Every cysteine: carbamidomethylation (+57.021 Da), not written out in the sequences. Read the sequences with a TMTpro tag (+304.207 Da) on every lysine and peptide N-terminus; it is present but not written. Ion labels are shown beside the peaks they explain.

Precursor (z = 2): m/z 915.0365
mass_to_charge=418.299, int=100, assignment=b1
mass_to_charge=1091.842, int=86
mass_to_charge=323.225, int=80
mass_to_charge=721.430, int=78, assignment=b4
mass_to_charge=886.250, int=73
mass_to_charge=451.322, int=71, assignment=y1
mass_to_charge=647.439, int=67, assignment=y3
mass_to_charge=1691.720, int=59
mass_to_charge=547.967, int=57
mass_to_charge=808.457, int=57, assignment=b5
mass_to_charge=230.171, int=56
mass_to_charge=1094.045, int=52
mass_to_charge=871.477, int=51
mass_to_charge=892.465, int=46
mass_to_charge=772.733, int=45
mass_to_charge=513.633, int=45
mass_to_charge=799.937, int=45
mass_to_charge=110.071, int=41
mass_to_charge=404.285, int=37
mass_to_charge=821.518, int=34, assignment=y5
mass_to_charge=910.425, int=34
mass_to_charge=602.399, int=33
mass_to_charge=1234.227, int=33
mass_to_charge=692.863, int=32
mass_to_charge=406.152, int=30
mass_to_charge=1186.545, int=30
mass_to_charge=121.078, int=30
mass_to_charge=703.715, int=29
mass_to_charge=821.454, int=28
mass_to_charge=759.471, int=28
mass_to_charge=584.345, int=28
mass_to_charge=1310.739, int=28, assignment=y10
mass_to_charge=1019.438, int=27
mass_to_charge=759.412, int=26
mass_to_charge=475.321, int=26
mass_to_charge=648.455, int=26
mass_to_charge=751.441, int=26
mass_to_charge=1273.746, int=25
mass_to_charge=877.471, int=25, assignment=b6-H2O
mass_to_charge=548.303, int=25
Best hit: ITMASSLSSPVK
Confidence: almost certain
Mods: only the fixed ones | Monoisotopic mass: 1828.0625 Da | Observed mass: 1828.058 Da | Order not fixed by the main ion series: M3-A4, S6-L7, P10-V11

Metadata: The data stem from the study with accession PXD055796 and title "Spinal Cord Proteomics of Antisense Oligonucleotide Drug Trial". Material from Homo sapiens was analysed. Sample details: run type: fraction series; material: spinal cord tissue; extract: high-pH reversed-phase peptide fraction; fraction: 28. The digesting enzyme was trypsin. The instrument in this experiment was Orbitrap Astral; ions were fragmented by HCD.